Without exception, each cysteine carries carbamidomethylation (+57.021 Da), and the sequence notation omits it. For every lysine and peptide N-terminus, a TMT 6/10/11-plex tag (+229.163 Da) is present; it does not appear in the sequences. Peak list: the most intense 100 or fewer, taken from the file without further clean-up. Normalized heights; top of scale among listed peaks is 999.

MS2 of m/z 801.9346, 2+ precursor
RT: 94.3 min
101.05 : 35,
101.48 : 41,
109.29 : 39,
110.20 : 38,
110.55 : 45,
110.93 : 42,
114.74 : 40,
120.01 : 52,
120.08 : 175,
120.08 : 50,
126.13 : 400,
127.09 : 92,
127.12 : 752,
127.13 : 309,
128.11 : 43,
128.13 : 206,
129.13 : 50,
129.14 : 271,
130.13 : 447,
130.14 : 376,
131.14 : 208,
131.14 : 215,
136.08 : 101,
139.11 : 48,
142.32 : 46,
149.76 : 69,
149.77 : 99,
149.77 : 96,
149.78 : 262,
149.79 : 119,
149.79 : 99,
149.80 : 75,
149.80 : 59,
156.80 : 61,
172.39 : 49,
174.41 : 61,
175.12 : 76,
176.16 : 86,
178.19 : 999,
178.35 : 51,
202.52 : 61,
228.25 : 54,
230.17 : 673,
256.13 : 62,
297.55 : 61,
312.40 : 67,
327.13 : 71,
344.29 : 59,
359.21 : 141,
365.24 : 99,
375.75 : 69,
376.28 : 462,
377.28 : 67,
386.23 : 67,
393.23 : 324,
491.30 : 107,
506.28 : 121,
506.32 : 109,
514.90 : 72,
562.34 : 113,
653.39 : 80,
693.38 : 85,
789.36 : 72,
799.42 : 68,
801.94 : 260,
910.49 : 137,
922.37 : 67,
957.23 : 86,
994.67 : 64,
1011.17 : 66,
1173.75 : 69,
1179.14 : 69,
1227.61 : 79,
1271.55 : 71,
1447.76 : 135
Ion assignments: 376.28 y1 +K, 491.30 y2 +D, 562.34 y3 +A, 693.38 y4 +M, 393.23 b1 +Y, 506.32 b2 +I, 653.39 b3 +F, 910.49 b5 +QE, 365.24 a1, 801.94 precursor^2, 120.08 immonium F, 136.08 immonium Y, 230.17 cleaved tag, 126.13 reporter, 127.12 reporter, 127.13 reporter, 128.13 reporter, 129.13 reporter, 129.14 reporter, 130.13 reporter, 130.14 reporter, 131.14 reporter, 131.14 reporter, 377.28 y1+i
Assignment: YIFQEMADK 99%
PTMs: only the fixed ones | Formula: C68[13C]8H117N13[15N]2O20S | Intensity explained: 57% | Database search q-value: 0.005 | From protein: Coatomer subunit epsilon (COPE, O14579) | Organism: Homo sapiens | Neutral mass: 1601.855 Da | Specificity: one end was not made by the enzyme

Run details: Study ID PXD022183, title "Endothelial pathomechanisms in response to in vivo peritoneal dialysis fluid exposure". The analysed material came from Homo sapiens. Micro-dissected arteriolar rings lysed in urea/thiourea/CHAPS buffer, FASP tryptic digestion, TMT 10-plex labelling, pooled, high-pH reverse-phase offline fractionation, low-pH nano-LC-MS/MS with data-dependent top-15 HCD on Orbitrap. Digestion of the proteins employed trypsin. MS instrument: Q Exactive | fragmentation: HCD.